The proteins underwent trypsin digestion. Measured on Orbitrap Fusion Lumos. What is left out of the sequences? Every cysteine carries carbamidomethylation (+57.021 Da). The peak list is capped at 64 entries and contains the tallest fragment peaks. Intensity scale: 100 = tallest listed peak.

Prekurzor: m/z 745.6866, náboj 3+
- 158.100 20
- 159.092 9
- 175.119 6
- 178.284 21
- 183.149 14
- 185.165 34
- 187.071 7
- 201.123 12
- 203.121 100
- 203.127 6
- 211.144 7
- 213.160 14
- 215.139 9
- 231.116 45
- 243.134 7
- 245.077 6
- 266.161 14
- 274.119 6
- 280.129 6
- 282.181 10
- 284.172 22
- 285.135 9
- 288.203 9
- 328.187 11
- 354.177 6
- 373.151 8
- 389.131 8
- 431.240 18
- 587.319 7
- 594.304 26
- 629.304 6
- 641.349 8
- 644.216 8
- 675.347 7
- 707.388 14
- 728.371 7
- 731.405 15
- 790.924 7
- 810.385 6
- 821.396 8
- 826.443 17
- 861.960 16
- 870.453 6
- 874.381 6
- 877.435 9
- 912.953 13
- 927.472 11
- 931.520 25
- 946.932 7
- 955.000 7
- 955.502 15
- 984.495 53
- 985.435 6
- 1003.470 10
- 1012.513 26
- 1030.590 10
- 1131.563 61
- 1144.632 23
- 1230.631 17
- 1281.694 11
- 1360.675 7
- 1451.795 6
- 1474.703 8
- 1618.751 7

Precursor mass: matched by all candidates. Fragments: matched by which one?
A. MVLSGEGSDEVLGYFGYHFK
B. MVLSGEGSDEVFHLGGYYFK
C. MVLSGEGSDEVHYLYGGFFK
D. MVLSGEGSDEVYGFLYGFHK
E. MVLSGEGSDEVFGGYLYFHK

The answer is E, MVLSGEGSDEVFGGYLYFHK. Series b and y, matched ions: 7 for A, 7 for B, 6 for C, 7 for D and 11 for E.

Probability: 99%
Explained peaks:
- 284.17: y2 +HK
- 594.30: y4 +YF
- 707.39: y5 +L
- 870.45: y6 +Y
- 927.47: y7 +G
- 984.50: y8 +G
- 1131.56: y9 +F
- 1230.63: y10 +V
- 1474.70: y12 +DE
- 1618.75: y14 +GS
- 231.12: b2 +MV
- 266.16: y2-H2O
- 203.12: a2
- 185.17: internal VL-CO
- 187.07: internal GE
- 201.12: internal LS
- 213.16: internal VL
- 245.08: internal DE
- 285.14: internal FH
- 389.13: internal EGSD